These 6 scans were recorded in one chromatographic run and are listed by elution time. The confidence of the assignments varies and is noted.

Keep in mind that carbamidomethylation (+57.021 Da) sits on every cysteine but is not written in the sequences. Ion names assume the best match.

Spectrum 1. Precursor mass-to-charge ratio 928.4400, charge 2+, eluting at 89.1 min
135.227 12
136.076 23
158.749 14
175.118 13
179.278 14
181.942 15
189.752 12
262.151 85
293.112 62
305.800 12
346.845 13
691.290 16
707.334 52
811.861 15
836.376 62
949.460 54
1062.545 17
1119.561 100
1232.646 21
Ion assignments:
175.118 → y_1
262.151 → y_2
707.334 → y_7
836.376 → y_8
949.460 → y_9
1062.545 → y_10
1119.561 → y_11
1232.646 → y_12
293.112 → b_2
136.076 → immonium Y
Top hit: YEESNLGLLESSVGDSR via the M+1 peak
Probability: 90%
Formula: C77H123N21O32; Order not shown by the fragments: Y1-E2, E3-N5, S11-D15

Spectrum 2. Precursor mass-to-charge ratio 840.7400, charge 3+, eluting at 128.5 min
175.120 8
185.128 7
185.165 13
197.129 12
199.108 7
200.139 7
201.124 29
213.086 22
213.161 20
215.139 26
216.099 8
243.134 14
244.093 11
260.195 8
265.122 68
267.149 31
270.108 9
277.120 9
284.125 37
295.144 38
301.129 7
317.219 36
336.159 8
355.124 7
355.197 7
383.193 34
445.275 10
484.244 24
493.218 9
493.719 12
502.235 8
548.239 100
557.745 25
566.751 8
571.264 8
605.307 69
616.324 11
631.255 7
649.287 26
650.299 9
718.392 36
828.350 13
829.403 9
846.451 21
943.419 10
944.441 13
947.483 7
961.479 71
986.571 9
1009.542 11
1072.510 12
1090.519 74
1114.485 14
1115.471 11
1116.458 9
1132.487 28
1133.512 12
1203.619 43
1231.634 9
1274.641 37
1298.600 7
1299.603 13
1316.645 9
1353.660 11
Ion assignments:
260.195 → y_2
317.219 → y_3
445.275 → y_4
605.307 → y_5
718.392 → y_6
846.451 → y_7
961.479 → y_8
1090.519 → y_9
1203.619 → y_10
1274.641 → y_11
301.129 → b_2
631.255 → b_5
1132.487 → b_10
944.441 → y_8-NH3
1072.510 → y_9-H2O
829.403 → y_15-NH3++
828.350 → b_7-NH3
1114.485 → b_10-H2O
1115.471 → b_10-NH3
1298.600 → b_12-H2O
185.128 → int. IA
197.129 → int. TL-H2O
215.139 → int. TL
216.099 → int. NT
243.134 → int. EI
244.093 → int. DQ
1299.603 → b_12-H2O isotope
Top hit: WNTDNTLGTEIAIEDQICQGLK via the M+1 peak
Probability: 90%
Formula: C107H171N29O39S; Order not shown by the fragments: W1-N2, T3-N5, T6-E10, L21-K22

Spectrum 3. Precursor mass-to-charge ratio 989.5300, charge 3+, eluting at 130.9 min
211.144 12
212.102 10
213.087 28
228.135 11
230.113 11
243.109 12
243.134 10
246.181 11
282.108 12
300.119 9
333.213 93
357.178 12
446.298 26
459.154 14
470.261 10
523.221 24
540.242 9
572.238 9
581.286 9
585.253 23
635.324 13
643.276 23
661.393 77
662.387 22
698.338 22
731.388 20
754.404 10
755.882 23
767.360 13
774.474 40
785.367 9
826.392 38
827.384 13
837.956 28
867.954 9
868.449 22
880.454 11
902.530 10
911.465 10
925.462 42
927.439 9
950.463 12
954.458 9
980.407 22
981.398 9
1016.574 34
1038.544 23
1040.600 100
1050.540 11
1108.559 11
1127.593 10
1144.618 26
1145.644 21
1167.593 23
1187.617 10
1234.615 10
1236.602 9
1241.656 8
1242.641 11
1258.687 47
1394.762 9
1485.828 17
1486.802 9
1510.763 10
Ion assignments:
246.181 → y_2
333.213 → y_3
446.298 → y_4
661.393 → y_6
774.474 → y_7
902.530 → y_8
1016.574 → y_9
1144.618 → y_10
1258.687 → y_11
1486.802 → y_13
785.367 → b_8
1127.593 → y_10-NH3
1241.656 → y_11-NH3
581.286 → b_6-H2O
767.360 → b_8-H2O
1108.559 → b_11-NH3
282.108 → int. PDS-H2O
300.119 → int. PDS
470.261 → int. ELQV
585.253 → int. PDSVGE
Top hit: SIPDSVGELQVIELN(+0.98)LNQNQISQISVK
Probability: 45%
Next best: SIPDSVGELQVIELNLNQNQISQISVK via the M+1 peak 25%; SIPDSVGELQ(+0.98)VIELNLNQNQISQISVK 20%

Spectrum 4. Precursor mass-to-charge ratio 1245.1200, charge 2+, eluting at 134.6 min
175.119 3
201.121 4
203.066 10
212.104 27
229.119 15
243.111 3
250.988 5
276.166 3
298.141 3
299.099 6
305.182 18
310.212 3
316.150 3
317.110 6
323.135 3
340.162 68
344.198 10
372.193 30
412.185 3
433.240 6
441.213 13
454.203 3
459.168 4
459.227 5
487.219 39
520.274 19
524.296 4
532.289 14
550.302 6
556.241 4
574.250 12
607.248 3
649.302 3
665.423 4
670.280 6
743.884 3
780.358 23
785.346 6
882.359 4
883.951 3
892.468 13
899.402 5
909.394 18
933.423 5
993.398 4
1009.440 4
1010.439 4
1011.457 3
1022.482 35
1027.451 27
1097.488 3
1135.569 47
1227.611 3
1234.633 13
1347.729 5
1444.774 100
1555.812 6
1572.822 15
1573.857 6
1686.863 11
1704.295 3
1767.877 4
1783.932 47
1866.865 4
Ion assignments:
305.182 → y_3
433.240 → y_5
520.274 → y_6
780.358 → y_8
909.394 → y_9
1022.482 → y_10
1135.569 → y_11
1234.633 → y_12
1347.729 → y_13
1444.774 → y_14
1572.822 → y_15
1686.863 → y_16
1783.932 → y_17
892.468 → y_17++
201.121 → y_2-NH3
1555.812 → y_15-NH3
883.951 → y_17-NH3++
372.193 → b_3-H2O
487.219 → b_4-H2O
574.250 → b_5-H2O
785.346 → b_7-H2O
899.402 → b_8-H2O
1027.451 → b_9-H2O
203.066 → int. DS
212.104 → int. NP
229.119 → int. ID
243.111 → int. NQ
298.141 → int. IDS-H2O
299.099 → int. DSN-H2O
310.212 → int. PLV
316.150 → int. IDS
317.110 → int. DSN
340.162 → int. PNQ
454.203 → int. NPNQ
550.302 → int. PNQPL
665.423 → int. PLVILE
Top hit: Q(+0.98)FIDSNPNQPLVILEMESGASAK
Probability: 50%
Next best: QFIDSNPNQPLVILEMESGASAK via the M+1 peak 40%; QFIDSN(+0.98)PNQPLVILEMESGASAK 5%

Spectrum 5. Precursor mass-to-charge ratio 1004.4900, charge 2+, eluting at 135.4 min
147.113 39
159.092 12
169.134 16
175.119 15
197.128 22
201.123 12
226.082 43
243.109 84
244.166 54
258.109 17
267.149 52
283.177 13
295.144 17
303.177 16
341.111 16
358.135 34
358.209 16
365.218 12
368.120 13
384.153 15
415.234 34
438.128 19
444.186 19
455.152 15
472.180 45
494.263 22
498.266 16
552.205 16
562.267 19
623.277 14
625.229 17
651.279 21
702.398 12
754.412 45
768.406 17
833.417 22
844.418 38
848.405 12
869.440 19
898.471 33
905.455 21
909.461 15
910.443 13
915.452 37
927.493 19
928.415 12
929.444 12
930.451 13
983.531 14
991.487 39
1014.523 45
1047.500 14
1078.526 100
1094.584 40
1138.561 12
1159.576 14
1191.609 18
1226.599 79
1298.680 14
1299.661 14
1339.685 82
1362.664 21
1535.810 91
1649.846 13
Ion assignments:
147.113 → y_1
365.218 → y_3
494.263 → y_4
754.412 → y_6
869.440 → y_7
1226.599 → y_10
1339.685 → y_11
1535.810 → y_13
768.406 → y_13++
1649.846 → y_14
243.109 → b_2
358.135 → b_3
472.180 → b_4
226.082 → b_2-NH3
341.111 → b_3-NH3
455.152 → b_4-NH3
552.205 → b_5-NH3
651.279 → b_6-NH3
444.186 → a_4
169.134 → int. PV-CO
197.128 → int. PV
Top hit: NQDNPVIDEIDFLEAFK via the M+1 peak
Probability: 90%
Formula: C90H135N21O31; Order not shown by the fragments: N1-Q2, P5-V6, D8-I10, F12-L13, A15-F16

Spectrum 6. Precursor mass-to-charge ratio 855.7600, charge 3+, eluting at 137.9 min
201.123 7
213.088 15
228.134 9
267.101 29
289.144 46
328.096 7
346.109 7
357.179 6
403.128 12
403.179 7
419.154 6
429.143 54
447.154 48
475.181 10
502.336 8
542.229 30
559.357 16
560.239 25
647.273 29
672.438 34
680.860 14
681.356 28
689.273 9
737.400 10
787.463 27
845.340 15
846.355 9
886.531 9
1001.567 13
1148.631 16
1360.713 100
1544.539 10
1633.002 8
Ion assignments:
502.336 → y_4
559.357 → y_5
672.438 → y_6
787.463 → y_7
886.531 → y_8
1001.567 → y_9
1148.631 → y_10
1360.713 → y_12
680.860 → y_12++
737.400 → y_13++
403.179 → int. SSEV
475.181 → int. PDFD
Top hit: QSMTLSSEVQ(+0.98)IPDFDVDLGTILR
Probability: 55%
Next best: QSMTLSSEVQIPDFDVDLGTILR via the M+1 peak 20%; Q(+0.98)SMTLSSEVQIPDFDVDLGTILR 15%

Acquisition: Sample from Homo sapiens. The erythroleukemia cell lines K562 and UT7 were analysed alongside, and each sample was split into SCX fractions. Sample conditions: material: cord blood-derived erythroid cells; fraction: SCX fraction 2; method: Q Exactive, label-free. Protease for the digest: trypsin. The method of fragmentation was HCD.